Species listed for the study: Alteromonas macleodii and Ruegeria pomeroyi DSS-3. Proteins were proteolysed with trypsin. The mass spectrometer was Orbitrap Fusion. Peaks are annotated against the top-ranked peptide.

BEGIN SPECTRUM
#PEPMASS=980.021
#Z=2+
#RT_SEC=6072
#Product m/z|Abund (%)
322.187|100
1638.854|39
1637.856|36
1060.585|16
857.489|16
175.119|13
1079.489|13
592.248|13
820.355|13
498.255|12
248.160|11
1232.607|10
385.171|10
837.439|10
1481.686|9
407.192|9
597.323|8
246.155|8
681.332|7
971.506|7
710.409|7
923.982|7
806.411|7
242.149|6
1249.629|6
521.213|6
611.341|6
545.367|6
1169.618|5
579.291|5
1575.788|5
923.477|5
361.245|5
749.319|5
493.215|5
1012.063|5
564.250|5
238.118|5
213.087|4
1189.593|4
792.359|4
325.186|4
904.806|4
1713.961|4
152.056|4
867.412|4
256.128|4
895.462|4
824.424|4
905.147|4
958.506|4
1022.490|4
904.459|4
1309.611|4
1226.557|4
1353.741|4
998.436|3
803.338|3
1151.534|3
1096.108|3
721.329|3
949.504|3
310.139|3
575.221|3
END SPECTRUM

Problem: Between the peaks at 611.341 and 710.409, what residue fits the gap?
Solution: The gap comes to 99.068. The residue that fits is valine (V), residue mass 99.068.

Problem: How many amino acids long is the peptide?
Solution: Peptide length = 17 residues.

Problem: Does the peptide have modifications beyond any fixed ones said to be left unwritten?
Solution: No, there is none to report.

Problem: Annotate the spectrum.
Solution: 175.119 is y1+ +R, 322.187 is y2+ +F, 681.332 is y5+ +PFD, 837.439 is y6+ +R, 1249.629 is y10+, 824.424 is y14++, 923.477 is y16++ +PT, 498.255 is b5+, 611.341 is b6+ +I, 710.409 is b7+ +V, 1637.856 is b15+, 1232.607 is y10-NH3+, 971.506 is prec-NH3++, 238.118 is internal PTG-H2O, 256.128 is internal PTG, 385.171 is internal PTGE, 597.323 is internal PTGEIV, 923.982 is y16++ M+1, 1638.854 is b15+ M+1

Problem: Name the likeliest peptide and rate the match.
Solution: IPTGEIVPVTDRPFDFR
Probability: 99%

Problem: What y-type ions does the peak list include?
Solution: y1, y2, y5, y6, y10, y14 and y16.

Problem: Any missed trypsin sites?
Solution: No site was missed.